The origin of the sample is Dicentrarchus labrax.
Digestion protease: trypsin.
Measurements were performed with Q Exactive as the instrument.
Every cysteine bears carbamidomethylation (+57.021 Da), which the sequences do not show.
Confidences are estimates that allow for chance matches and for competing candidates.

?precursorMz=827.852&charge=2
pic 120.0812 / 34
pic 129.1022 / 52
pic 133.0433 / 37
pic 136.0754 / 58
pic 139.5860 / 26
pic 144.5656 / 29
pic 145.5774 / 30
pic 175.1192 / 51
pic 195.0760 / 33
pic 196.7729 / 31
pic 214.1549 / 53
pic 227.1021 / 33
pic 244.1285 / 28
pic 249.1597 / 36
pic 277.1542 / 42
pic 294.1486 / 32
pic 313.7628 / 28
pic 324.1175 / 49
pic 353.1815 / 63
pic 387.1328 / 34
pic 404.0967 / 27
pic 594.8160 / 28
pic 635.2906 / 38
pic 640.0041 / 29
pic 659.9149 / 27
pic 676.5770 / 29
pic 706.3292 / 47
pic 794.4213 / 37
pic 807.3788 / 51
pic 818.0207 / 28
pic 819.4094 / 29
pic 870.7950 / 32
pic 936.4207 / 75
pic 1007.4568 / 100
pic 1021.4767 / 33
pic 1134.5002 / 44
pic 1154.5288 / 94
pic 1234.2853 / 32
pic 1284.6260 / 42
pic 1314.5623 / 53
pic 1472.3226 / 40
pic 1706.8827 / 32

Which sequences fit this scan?
NPECFAETASNCVR
Match probability: 99%

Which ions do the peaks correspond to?
m/z 175.1192: y1
m/z 635.2906: y5
m/z 706.3292: y6
m/z 807.3788: y7
m/z 936.4207: y8
m/z 1007.4568: y9
m/z 1154.5288: y10
m/z 1314.5623: y11
m/z 195.0760: b2-NH3
m/z 324.1175: b3-NH3
m/z 387.1328: internal-PEC
m/z 120.0812: imm F
m/z 133.0433: imm C(cam)

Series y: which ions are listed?
y1, y5, y6, y7, y8, y9, y10 and y11.

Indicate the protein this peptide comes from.
E3 ubiquitin-protein ligase HUWE1 (huwe1, A0A8C4I1S7), residues 1967 to 1980.